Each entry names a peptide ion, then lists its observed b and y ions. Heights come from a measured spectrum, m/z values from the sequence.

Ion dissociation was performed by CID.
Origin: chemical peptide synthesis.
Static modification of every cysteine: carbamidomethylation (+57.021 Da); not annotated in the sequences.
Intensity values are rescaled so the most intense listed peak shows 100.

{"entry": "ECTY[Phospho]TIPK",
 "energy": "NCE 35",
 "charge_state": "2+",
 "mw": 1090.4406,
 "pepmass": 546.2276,
 "mzs": [229.652, 244.166, 290.081, 357.250, 391.128, 401.691, 458.297, 481.706, 634.158, 701.327, 735.206, 802.375, 848.290, 945.342, 962.405],
 "intensities": [1, 100, 4, 14, 2, 10, 27, 6, 1, 21, 3, 43, 6, 2, 1],
 "annotation": ["y4²⁺", "y2", "b2", "y3", "b3", "y6²⁺", "y4", "y7²⁺", "b4", "y5", "b5", "y6", "b6", "b7", "y7"]}

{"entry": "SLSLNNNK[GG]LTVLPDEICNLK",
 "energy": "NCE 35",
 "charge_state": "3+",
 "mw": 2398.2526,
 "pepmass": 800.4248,
 "mzs": [494.742, 515.282, 534.270, 549.799, 551.284, 600.323, 629.325, 647.354, 649.857, 651.342, 706.399, 707.884, 743.368, 754.925, 776.397, 876.960, 885.975, 891.424, 933.502, 942.996, 985.506, 988.477, 1000.018, 1013.517, 1056.560, 1070.539, 1098.590, 1100.076, 1101.561, 1127.081, 1199.638, 1200.629, 1298.706, 1301.677, 1411.790],
 "intensities": [29, 2, 3, 3, 9, 4, 2, 4, 18, 3, 24, 2, 2, 1, 4, 2, 1, 4, 2, 1, 3, 100, 3, 3, 2, 1, 5, 5, 14, 3, 1, 4, 4, 2, 7],
 "annotation": ["y8²⁺", "b5", "y4", "b9²⁺", "y9²⁺", "b10²⁺", "b6", "y5", "b11²⁺", "y11²⁺", "b12²⁺", "y12²⁺", "b7", "b13²⁺", "y6", "b15²⁺", "y14²⁺", "y7", "b16²⁺", "y15²⁺", "b8", "y8", "y16²⁺", "b17²⁺", "y17²⁺", "b18²⁺", "b9", "y18²⁺", "y9", "b19²⁺", "b10", "y10", "b11", "y11", "b12"]}

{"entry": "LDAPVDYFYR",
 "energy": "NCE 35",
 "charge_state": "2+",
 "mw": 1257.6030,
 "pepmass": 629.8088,
 "mzs": [229.118, 300.155, 338.182, 397.208, 480.235, 485.251, 496.277, 515.753, 573.267, 611.304, 648.314, 763.341, 774.367, 862.409, 921.435, 959.462, 1030.499, 1084.499, 1145.526],
 "intensities": [20, 17, 7, 2, 58, 13, 7, 100, 4, 31, 15, 20, 5, 10, 3, 77, 20, 2, 3],
 "annotation": ["b2", "b3", "y2", "b4", "y7²⁺", "y3", "b5", "y8²⁺", "y9²⁺", "b6", "y4", "y5", "b7", "y6", "b8", "y7", "y8", "b9", "y9"]}

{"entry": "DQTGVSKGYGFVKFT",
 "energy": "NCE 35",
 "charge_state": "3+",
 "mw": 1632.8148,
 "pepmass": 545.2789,
 "mzs": [244.093, 267.134, 321.186, 345.140, 349.697, 395.229, 459.740, 468.725, 494.297, 497.235, 501.230, 523.787, 567.303, 570.770, 616.837, 620.304, 641.366, 645.348, 684.351, 695.872, 698.387, 757.886],
 "intensities": [29, 5, 5, 10, 5, 5, 7, 12, 20, 5, 22, 5, 24, 5, 17, 2, 7, 85, 5, 100, 22, 10],
 "annotation": ["b2", "y2", "y5²⁺", "b3", "y6²⁺", "y3", "y8²⁺", "b9²⁺", "y4", "b10²⁺", "b5", "y9²⁺", "y10²⁺", "b11²⁺", "y11²⁺", "b12²⁺", "y5", "y12²⁺", "b13²⁺", "y13²⁺", "y6", "b14²⁺"]}

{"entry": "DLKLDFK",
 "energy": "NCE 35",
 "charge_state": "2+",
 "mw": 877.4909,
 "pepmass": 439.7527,
 "mzs": [147.113, 229.118, 294.181, 325.697, 357.213, 382.239, 409.208, 470.297, 522.292, 585.324, 650.387, 732.393],
 "intensities": [2, 2, 91, 4, 5, 41, 2, 11, 10, 100, 11, 2],
 "annotation": ["y1", "b2", "y2", "y5²⁺", "b3", "y6²⁺", "y3", "b4", "y4", "b5", "y5", "b6"]}